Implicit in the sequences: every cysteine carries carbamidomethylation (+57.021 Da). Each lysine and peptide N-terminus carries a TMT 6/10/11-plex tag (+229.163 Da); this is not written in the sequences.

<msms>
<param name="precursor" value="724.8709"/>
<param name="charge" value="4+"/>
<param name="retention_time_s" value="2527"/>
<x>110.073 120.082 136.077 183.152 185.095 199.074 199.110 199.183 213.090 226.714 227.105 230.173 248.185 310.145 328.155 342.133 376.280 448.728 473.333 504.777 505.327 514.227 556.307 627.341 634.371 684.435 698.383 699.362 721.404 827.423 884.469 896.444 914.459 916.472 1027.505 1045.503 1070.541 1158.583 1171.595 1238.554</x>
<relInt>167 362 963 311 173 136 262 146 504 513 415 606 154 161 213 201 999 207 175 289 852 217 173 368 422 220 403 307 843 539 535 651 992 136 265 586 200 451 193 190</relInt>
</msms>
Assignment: YYAAESMLILDPETGEYSEEK (confidence 99%)
Modifications: only the fixed ones
Calculated monoisotopic mass: 2895.4142 Da
Precursor error: +13.9 ppm
Bond coverage: 14 of 20
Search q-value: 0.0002
Order taken from the database: Y1-Y2, I9-E13, G15-E16
Marked peaks:
136.08  immonium Y
185.10  DP-CO internal
199.11  PE-CO internal
213.09  DP internal
227.11  PE internal
230.17  cleaved tag
310.15  PET-H2O internal
328.16  PET internal
342.13  DPE internal
376.28  y1
505.33  y2
514.23  PETGE internal
556.31  b2
627.34  b3
634.37  y3
698.38  b4
721.40  y4
827.42  b5
884.47  y5
896.44  b6-H2O
914.46  b6
1027.51  b7-H2O
1045.50  b7
1070.54  y7
1158.58  b8
1171.60  y8

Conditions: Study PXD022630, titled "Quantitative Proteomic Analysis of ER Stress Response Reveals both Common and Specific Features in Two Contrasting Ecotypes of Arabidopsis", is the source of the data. The material is from Arabidopsis thaliana. Sample conditions: material: whole seedlings. For digestion, trypsin was used. Note that the data were acquired on Q Exactive with HCD fragmentation.